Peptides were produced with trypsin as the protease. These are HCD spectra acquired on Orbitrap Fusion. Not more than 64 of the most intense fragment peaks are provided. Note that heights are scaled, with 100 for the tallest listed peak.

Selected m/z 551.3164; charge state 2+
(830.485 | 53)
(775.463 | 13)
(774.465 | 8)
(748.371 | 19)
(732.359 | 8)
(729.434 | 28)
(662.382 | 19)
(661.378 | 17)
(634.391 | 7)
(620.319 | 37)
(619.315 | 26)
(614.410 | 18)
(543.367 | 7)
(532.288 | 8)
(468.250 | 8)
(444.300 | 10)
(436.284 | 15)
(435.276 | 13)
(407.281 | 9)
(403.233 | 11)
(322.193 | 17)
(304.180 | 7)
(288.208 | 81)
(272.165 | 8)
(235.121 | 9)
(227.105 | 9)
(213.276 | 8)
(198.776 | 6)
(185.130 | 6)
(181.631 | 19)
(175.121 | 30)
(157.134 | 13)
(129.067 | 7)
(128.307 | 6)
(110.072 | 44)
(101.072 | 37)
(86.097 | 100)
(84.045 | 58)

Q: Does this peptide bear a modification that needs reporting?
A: None to report.

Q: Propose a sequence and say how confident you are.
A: TGITDAVVVAR (firm, 99%)

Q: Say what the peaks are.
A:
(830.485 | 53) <y8>
(775.463 | 13) <unknown>
(774.465 | 8) <unknown>
(748.371 | 19) <unknown>
(732.359 | 8) <unknown>
(729.434 | 28) <y7>
(662.382 | 19) <unknown>
(661.378 | 17) <unknown>
(634.391 | 7) <unknown>
(620.319 | 37) <unknown>
(619.315 | 26) <unknown>
(614.410 | 18) <y6>
(543.367 | 7) <y5>
(532.288 | 8) <unknown>
(468.250 | 8) <unknown>
(444.300 | 10) <y4>
(436.284 | 15) <unknown>
(435.276 | 13) <unknown>
(407.281 | 9) <unknown>
(403.233 | 11) <unknown>
(322.193 | 17) <unknown>
(304.180 | 7) <unknown>
(288.208 | 81) <unknown>
(272.165 | 8) <b3>
(235.121 | 9) <unknown>
(227.105 | 9) <unknown>
(213.276 | 8) <unknown>
(198.776 | 6) <unknown>
(185.130 | 6) <unknown>
(181.631 | 19) <unknown>
(175.121 | 30) <y1>
(157.134 | 13) <unknown>
(129.067 | 7) <unknown>
(128.307 | 6) <unknown>
(110.072 | 44) <unknown>
(101.072 | 37) <unknown>
(86.097 | 100) <immonium L/I>
(84.045 | 58) <unknown>
Another precursor seems to contribute: IALHPELQQSEDLR, charge 3, m/z 550.29; its peaks: 185.130 -> b2, 288.208 -> y2, 403.233 -> y3, 435.276 -> b4, 619.315 -> y5, 661.378 -> b6, 774.465 -> b7